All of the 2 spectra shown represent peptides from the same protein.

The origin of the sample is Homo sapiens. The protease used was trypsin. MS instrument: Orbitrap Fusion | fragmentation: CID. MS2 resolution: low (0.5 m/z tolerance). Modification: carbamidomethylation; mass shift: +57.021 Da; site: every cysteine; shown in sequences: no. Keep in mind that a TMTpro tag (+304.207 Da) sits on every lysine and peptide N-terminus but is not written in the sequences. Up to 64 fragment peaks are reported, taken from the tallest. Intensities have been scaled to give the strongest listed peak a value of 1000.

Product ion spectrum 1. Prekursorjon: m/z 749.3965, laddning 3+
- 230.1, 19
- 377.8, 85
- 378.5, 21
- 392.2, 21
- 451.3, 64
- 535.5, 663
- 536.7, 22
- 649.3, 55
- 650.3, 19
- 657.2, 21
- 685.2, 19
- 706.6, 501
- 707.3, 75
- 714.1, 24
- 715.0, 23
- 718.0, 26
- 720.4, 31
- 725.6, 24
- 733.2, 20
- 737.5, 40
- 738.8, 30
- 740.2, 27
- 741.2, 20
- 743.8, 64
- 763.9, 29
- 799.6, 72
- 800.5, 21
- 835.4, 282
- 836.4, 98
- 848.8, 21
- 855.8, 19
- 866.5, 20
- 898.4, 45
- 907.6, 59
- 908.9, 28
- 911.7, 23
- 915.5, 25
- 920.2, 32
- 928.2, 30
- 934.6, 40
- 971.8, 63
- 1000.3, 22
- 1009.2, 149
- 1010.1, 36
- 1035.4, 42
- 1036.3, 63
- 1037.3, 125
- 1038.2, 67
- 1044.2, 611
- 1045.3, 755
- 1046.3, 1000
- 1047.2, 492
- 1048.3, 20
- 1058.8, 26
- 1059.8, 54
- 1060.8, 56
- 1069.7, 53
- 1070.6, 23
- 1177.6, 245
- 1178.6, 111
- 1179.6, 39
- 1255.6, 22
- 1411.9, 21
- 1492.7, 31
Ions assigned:
451.3: y1 +K
377.8: y3^2+ +FR
1069.7: y5 +WE
535.5: y5^2+
1411.9: y8 +VQD
706.6: y8^2+
763.9: y9^2+ +D
799.6: y10^2+ +A
928.2: y12^2+ +QE
392.2: b1 +S
649.3: b3 +QE
720.4: b4 +A
835.4: b5 +D
934.6: b6 +V
1177.6: b8 +QD
1492.7: b10 +WE
898.4: b12^2+ +FR
737.5: y3-NH3
866.5: y4-NH3
650.3: b3 isotope
836.4: b5 isotope
1070.6: y5 isotope
1178.6: b8 isotope
Candidate: SQEADVQDWEFRK
Confidence: 99%
Other candidates: none

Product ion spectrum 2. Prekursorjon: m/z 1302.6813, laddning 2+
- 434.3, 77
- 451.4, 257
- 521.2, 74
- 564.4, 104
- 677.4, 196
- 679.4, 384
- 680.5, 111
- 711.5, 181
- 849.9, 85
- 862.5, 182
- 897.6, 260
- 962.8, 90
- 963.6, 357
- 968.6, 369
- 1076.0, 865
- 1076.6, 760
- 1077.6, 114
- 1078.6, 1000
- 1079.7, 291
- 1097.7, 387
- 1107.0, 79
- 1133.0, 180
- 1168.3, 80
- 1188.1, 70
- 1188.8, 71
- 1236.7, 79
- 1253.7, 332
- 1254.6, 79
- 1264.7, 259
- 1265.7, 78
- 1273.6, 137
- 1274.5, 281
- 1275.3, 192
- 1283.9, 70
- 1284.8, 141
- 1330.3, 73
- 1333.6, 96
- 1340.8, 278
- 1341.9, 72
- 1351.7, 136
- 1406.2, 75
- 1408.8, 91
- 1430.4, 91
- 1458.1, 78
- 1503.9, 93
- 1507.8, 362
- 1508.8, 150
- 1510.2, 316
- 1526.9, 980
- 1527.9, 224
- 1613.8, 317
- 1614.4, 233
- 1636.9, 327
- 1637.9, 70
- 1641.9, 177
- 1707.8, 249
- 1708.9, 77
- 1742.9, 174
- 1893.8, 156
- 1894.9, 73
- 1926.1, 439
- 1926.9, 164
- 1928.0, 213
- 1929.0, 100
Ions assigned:
451.4: y1 +K
564.4: y2 +L
711.5: y3 +F
897.6: y5 +GE
968.6: y6 +A
1097.7: y7 +E
1253.7: y9 +GV
1340.8: y10 +S
1526.9: y11 +W
1641.9: y12 +D
1742.9: y13 +T
1928.0: y15 +GQ
434.3: b1 +E
521.2: b2 +S
677.4: b4 +GV
862.5: b6 +GQ
963.6: b7 +T
1078.6: b8 +D
1264.7: b9 +W
1351.7: b10 +S
1408.8: b11 +G
1507.8: b12 +V
1636.9: b13 +E
1707.8: b14 +A
1893.8: b16 +GE
1333.6: b10-H2O
1254.6: y9 isotope
1265.7: b9 isotope
1341.9: y10 isotope
1527.9: y11 isotope
1637.9: b13 isotope
1708.9: b14 isotope
1894.9: b16 isotope
1929.0: y15 isotope
Candidate: ESGVGQTDWSGVEAGEFLK
Confidence: 99%
Other candidates: none

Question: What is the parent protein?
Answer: 182 kDa tankyrase-1-binding protein (TNKS1BP1, Q9C0C2).